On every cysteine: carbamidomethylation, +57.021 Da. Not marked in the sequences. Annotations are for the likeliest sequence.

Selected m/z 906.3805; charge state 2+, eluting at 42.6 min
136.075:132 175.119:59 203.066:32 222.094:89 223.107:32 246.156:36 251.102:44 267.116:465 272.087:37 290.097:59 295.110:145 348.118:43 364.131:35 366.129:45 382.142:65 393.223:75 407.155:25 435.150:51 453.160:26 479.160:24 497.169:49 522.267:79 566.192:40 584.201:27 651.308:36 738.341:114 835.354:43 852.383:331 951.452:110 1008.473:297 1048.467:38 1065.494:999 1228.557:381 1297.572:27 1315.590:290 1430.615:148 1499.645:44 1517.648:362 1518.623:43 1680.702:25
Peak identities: 1065.494 = y10 | 267.116 = a2 | 1228.557 = y11 | 1517.648 = y14 | 852.383 = y7 | 1008.473 = y9 | 1315.590 = y12 | 1430.615 = y13 | 295.110 = b2 | 136.075 = imm. Y | 738.341 = y6 | 951.452 = y8 | 522.267 = y4 | 393.223 = y3 | 382.142 = b3 | 290.097 = internal SDS | 175.119 = y1 | 497.169 = b4 | 366.129 = internal YSD | 251.102 = internal YS | 1499.645 = y14-H2O | 348.118 = internal YSD-H2O | 835.354 = y7-NH3 | 566.192 = b5-H2O | 1048.467 = y10-NH3 | 272.087 = internal SDS-H2O | 651.308 = y5 | 246.156 = y2 | 364.131 = b3-H2O | 223.107 = internal YS-CO | 203.066 = internal SD | 584.201 = b5 | 1297.572 = y12-H2O | 453.160 = internal YSDS | 1680.702 = y15 | 479.160 = b4-H2O
Likeliest peptide: MYSDSYGGVNSEEFAR, 99%
Molecular formula: C77H110N20O29S
Calculated monoisotopic mass: 1810.7468 Da
Protein: Tr-type G domain-containing protein (SMACR_05788, A0A8S8ZHF0)
Location: 339-354
Organism: Sordaria macrospora
Order not fixed by the main ion series: none

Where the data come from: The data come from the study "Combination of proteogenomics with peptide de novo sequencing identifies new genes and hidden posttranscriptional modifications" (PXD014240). Biological source: Sordaria macrospora. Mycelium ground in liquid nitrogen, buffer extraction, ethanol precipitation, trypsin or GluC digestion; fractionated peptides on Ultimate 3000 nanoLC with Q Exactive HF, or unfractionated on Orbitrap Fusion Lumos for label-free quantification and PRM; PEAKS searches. Experimental condition: strain: R19027 (wild type); genotype: wild type; genome: PRJNA391581; material: mycelium; time: 7 days; medium: BMM liquid medium; method: trypsin digestion, pH 8. Protease: trypsin.